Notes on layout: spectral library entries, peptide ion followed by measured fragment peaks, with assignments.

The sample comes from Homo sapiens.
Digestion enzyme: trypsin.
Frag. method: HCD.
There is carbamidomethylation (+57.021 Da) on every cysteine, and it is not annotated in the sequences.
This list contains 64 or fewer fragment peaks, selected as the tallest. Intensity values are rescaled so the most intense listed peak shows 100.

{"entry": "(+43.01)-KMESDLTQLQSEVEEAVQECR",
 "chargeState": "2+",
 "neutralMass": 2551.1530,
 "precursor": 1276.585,
 "mz": [107.964, 129.103, 141.102, 149.065, 166.638, 175.119, 186.124, 333.158, 335.150, 353.314, 415.180, 464.194, 465.187, 516.260, 570.888, 575.229, 577.230, 586.523, 592.251, 616.243, 622.948, 632.999, 634.251, 649.273, 658.252, 691.321, 747.338, 752.355, 762.359, 763.790, 841.405, 875.611, 891.398, 954.503, 1020.441, 1077.462, 1082.559, 1089.533, 1119.509, 1120.516, 1172.402, 1176.514, 1236.576, 1244.590, 1245.087, 1248.541, 1249.565, 1268.081, 1291.460, 1335.582, 1336.580, 1349.607, 1350.607, 1406.625, 1407.614, 1463.637, 1477.652, 1478.659, 1517.535, 1535.676, 1590.758, 1775.871, 1807.852, 1835.796],
 "intensity": [16, 31, 43, 13, 25, 37, 23, 18, 83, 15, 13, 29, 14, 13, 14, 13, 19, 16, 75, 14, 14, 16, 56, 19, 14, 52, 42, 14, 76, 14, 15, 16, 53, 16, 46, 25, 18, 17, 34, 43, 14, 14, 37, 24, 100, 18, 21, 16, 13, 22, 41, 33, 44, 33, 37, 25, 18, 44, 14, 21, 20, 14, 17, 13],
 "annotation": ["", "", "", "", "", "y1", "", "", "y2", "", "", "y3", "", "", "", "y4-17", "", "", "y4", "b5-18", "", "", "b5", "", "", "y5", "b6", "", "y6", "", "", "", "y7", "", "y8", "", "", "b9", "y9", "y9 isotope", "", "", "", "", "", "y10", "", "prec-17(2+)", "", "y11", "", "", "", "", "", "y12", "", "", "", "", "", "", "", ""]}
Probability correct: 0.99